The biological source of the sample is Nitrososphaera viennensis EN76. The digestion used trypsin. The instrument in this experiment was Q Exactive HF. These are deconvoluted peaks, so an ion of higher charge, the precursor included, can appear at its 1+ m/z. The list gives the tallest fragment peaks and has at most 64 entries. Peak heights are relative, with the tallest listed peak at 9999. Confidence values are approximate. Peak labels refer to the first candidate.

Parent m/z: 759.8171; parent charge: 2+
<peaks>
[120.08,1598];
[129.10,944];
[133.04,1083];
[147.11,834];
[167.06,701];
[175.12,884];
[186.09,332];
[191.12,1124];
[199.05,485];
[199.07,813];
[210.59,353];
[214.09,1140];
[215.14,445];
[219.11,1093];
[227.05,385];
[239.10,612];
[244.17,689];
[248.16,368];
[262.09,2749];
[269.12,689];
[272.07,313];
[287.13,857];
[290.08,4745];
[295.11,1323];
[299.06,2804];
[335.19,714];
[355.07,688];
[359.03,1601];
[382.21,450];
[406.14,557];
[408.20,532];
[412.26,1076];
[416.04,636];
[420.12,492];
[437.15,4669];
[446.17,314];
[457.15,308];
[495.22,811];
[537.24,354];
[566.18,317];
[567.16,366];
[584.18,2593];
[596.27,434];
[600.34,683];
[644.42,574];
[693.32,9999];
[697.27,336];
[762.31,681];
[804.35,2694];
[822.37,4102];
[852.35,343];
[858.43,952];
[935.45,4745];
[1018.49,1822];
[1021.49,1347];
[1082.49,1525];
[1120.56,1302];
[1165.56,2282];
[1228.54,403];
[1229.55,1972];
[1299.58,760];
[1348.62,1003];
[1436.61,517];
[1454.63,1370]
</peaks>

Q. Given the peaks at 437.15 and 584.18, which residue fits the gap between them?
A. The spacing of 147.03 matches methionine (M) with oxidation, whose residue mass is 147.04.

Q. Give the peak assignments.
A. 147.11 y1 +K; 248.16 y2 +T; 335.19 y3 +S; 495.22 y4 +C[+57.0215]; 596.27 y5 +T; 693.32 y6 +P; 822.37 y7 +E; 935.45 y8 +I; 1082.49 y9 +M[+15.9949]; 1229.55 y10 +F; 290.08 b2 +C[+57.0215]E; 437.15 b3 +F; 584.18 b4 +M[+15.9949]; 697.27 b5 +I; 129.10 y1-H2O; 804.35 y7-H2O; 1018.49 y9-CH4SO; 1165.56 y10-CH4SO; 272.07 b2-H2O; 566.18 b4-H2O; 762.31 b6-CH4SO; 133.04 a1; 262.09 a2; 295.11 int. FM[+15.9949]; 408.20 int. FM[+15.9949]I; 446.17 int. PTC[+57.0215]S; 537.24 int. EFM[+15.9949]I; 120.08 F immonium

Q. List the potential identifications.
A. C[+57.0215]EFM[+15.9949]IEPTC[+57.0215]STK
How sure: confident, 99%